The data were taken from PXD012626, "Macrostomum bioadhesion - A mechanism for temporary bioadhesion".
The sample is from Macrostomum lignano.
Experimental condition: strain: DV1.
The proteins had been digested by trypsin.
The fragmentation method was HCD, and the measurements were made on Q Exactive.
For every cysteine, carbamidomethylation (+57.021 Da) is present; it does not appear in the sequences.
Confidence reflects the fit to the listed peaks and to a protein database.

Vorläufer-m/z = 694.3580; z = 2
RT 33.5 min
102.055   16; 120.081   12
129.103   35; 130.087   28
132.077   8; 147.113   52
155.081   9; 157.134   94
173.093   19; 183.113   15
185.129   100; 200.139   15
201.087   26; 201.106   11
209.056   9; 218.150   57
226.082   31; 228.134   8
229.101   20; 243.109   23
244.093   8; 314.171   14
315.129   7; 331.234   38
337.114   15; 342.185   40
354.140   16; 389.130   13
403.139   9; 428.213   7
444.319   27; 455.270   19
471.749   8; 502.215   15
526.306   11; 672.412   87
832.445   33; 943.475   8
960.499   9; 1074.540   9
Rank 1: IAENQCPMLLAK
Match confidence: secure, 99%
Modified residues: only the fixed ones
Chemical formula: C59H102N16O18S2
Error: +1.1 ppm
Cleavages seen: 9 of 11
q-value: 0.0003
Measured neutral mass: 1386.701 Da
Order taken from the database: I1-A2, P7-M8
Explained peaks: imm(E) = 102.06, y_1-H2O = 129.10, y_1-NH3 = 130.09, y_1 = 147.11, a_2 = 157.13, AE-CO internal = 173.09, b_2 = 185.13, y_2-H2O = 200.14, AE internal = 201.09, PM-CO internal = 201.11, y_2 = 218.15, EN-H2O internal = 226.08, PM internal = 229.10, NQ internal = 243.11, EN internal = 244.09, b_3 = 314.17, AEN internal = 315.13, y_3 = 331.23, PML internal = 342.19, CPM internal = 389.13, NQC internal = 403.14, b_4 = 428.21, y_4 = 444.32, PMLL internal = 455.27, CPML internal = 502.22, PMLLA internal = 526.31, y_6 = 672.41, y_7 = 832.45, y_8-NH3 = 943.48, y_8 = 960.50, y_9 = 1074.54